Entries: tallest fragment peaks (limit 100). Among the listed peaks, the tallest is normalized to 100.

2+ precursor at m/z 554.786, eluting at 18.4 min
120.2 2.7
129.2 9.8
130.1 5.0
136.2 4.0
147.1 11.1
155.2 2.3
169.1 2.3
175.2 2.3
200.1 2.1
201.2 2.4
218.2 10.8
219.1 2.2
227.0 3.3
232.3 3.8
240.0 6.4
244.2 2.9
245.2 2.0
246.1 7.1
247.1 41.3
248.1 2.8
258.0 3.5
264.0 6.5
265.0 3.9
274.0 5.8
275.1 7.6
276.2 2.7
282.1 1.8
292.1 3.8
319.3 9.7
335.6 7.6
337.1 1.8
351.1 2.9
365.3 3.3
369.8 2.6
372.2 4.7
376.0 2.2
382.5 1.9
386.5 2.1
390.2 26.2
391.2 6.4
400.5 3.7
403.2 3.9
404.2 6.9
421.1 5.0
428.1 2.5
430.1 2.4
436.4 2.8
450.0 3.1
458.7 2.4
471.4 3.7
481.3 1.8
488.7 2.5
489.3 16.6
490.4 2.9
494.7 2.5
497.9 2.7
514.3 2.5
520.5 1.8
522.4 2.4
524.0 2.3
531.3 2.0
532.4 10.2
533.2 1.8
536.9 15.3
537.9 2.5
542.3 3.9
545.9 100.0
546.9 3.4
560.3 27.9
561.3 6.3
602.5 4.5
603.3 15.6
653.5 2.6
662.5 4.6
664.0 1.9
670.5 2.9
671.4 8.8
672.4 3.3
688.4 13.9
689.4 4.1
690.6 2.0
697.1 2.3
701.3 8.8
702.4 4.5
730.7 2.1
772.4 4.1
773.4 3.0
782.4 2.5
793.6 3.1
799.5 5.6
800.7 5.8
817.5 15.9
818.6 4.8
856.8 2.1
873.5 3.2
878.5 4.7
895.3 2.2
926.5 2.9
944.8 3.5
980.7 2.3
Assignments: 147.1 is y1 +K | 218.2 is y2 +A | 319.3 is y3 +T | 390.2 is y4 +A | 489.3 is y5 +V | 560.3 is y6 +A | 688.4 is y7 +Q | 817.5 is y8 +E | 421.1 is b3 +QYE | 129.2 is y1-H2O | 200.1 is y2-H2O | 201.2 is y2-NH3 | 372.2 is y4-H2O | 471.4 is y5-H2O | 670.5 is y7-H2O | 671.4 is y7-NH3 | 799.5 is y8-H2O | 275.1 is b2-NH3 | 403.2 is b3-H2O | 404.2 is b3-NH3 | 531.3 is b4-H2O | 603.3 is b5-NH3 | 701.3 is b6-H2O | 772.4 is b7-H2O | 873.5 is b8-H2O | 545.9 is parent-H2O^2+ | 136.2 is imm Y | 391.2 is y4 isotope | 490.4 is y5 isotope | 561.3 is y6 isotope | 672.4 is y7-NH3 isotope | 689.4 is y7 isotope | 702.4 is b6-H2O isotope | 818.6 is y8 isotope
Candidates:
  QYEQAVATAK 99%
Mods: none
Elemental formula: C48H77N13O17
Calculated mass: 1107.5560 Da
Explained intensity: 58%
Observed mass: 1107.557 Da
Order not fixed by the main ion series: Q1-Y2

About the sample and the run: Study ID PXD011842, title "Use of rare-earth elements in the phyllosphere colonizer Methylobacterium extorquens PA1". Source organism: Methylorubrum extorquens PA1. Peptides were generated by digestion with trypsin. Acquired on Orbitrap Fusion with HCD. Low-resolution MS/MS; allow 0.5 m/z on fragment masses.